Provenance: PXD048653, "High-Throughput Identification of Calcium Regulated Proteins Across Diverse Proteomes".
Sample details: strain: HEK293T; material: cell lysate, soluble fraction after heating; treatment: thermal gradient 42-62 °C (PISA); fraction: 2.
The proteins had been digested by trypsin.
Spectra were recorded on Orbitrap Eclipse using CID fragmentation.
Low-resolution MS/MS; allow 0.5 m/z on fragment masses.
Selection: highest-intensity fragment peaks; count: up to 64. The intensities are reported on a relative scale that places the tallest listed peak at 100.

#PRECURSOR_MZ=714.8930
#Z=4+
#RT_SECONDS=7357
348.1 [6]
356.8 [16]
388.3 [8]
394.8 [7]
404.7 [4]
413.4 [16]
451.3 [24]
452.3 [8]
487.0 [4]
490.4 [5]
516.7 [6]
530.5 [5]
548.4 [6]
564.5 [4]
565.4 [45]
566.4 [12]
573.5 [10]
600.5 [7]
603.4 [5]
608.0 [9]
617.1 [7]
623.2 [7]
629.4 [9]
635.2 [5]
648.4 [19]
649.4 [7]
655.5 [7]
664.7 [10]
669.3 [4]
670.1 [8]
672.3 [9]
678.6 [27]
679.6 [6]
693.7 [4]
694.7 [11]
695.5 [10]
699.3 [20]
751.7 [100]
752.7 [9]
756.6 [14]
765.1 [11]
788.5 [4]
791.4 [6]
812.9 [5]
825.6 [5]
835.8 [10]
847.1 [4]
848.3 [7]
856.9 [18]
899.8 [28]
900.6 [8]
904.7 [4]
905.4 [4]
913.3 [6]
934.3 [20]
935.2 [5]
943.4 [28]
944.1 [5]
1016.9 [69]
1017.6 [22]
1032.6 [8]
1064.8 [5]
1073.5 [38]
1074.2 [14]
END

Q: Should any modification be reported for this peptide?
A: Yes. To be listed: a TMTpro tag on the N-terminus, oxidation on M18 and a TMTpro tag on K20.

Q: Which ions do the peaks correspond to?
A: y1 +K(tmtpro) (451.3) | y2 +N (565.4) | y3(2+) +M(ox) (356.8) | y4 +L (825.6) | y4(2+) (413.4) | y9(2+) (678.6) | y10(2+) +R (756.6) | y11(2+) +L (812.9) | y12(2+) +S (856.9) | y13(2+) +I (913.3) | b2 +(tmtpro)-GQ (490.4) | b3 +L (603.4) | b5 +NA (788.5) | b7 +DE (1032.6) | b8(2+) +I (573.5) | b11(2+) +SLR (751.7) | b13(2+) +PA (835.8) | b14(2+) +Q (899.8) | b15(2+) +S (943.4) | b16(2+) +F (1016.9) | b17(2+) +L (1073.5) | y2-17 (548.4) | y3-17 (695.5) | y1+i (452.3) | y2+i (566.4)

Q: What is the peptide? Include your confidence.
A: (tmtpro)-GQLNADEISLRPAQSFLM(ox)NK(tmtpro) 99%